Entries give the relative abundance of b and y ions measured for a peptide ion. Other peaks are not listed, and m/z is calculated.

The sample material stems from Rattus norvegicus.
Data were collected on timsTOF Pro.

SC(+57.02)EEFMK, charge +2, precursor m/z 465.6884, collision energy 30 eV
248.070 145 b2
278.153 186 y2
377.113 124 b3
425.222 213 y3
506.155 122 b4
554.264 205 y4
653.224 47 b5
683.307 999 y5
843.338 171 y6

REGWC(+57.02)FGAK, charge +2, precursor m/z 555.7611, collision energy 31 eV
275.171 416 y3
422.240 999 y4
529.252 943 b4
582.270 92 y5
689.282 574 b5
836.351 768 b6
893.372 583 b7
954.414 731 y8
964.409 657 b8

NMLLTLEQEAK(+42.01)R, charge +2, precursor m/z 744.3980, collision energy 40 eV
359.175 514 b3
416.262 463 y3
472.259 419 b4
545.304 727 y4
573.307 779 b5
673.363 433 y5
802.405 463 y6
915.489 316 y7
1016.537 999 y8
1129.621 617 y9

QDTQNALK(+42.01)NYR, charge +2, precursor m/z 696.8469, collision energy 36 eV
338.182 707 y2
345.140 561 b3
452.225 830 y3
473.199 553 b4
587.242 369 b5
622.331 607 y4
658.279 423 b6
735.415 284 y5
771.363 269 b7
806.452 899 y6
920.495 999 y7
941.469 269 b8
1048.553 400 y8
1149.601 476 y9
1264.628 261 y10

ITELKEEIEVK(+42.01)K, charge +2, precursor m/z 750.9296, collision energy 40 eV
317.218 768 y2
344.182 790 b3
416.287 406 y3
457.266 999 b4
545.329 834 y4
658.413 692 y5
714.403 692 b6
787.456 571 y6
843.446 549 b7
916.499 702 y7
956.530 450 b8
1044.594 867 y8
1085.573 439 b9
1157.678 505 y9
1184.641 538 b10
1286.720 549 y10
1354.746 406 b11

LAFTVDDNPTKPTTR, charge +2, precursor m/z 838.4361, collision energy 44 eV
474.267 999 y4
647.340 222 b6
800.462 182 y7
876.410 353 b8
1029.532 706 y9
1144.559 454 y10
1202.605 212 b11

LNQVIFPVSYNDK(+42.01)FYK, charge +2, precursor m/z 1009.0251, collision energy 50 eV
228.134 157 b2
310.176 47 y2
356.193 413 b3
455.261 999 b4
457.245 145 y3
568.345 355 b5
627.350 83 y4
715.414 190 b6
742.377 88 y5
812.466 39 b7
856.420 127 y6
911.535 48 b8
998.567 66 b9
1019.483 66 y7
1106.515 162 y8
1161.630 17 b10
1205.584 59 y9
1302.636 281 y10
1390.700 19 b12
1449.705 77 y11
1562.789 34 y12
1661.857 27 y13

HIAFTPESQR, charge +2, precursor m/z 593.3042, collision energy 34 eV
251.150 992 b2
322.187 301 b3
469.256 345 b4
519.252 646 y4
616.305 397 y5
717.353 448 y6
864.421 294 y7
883.431 551 b8
935.458 999 y8
1048.542 478 y9

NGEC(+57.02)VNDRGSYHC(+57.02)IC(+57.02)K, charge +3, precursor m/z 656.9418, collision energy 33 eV
301.114 308 b3
420.228 418 y3
484.210 534 y7 2+
580.258 349 y4
590.771 616 y9 2+
648.285 407 y10 2+
705.306 534 y11 2+
717.317 337 y5
754.840 354 y12 2+
789.283 244 b7
834.856 999 y13 2+
899.377 273 y14 2+
927.888 366 y15 2+
1024.434 139 y8
1089.438 145 b10
1180.535 360 y9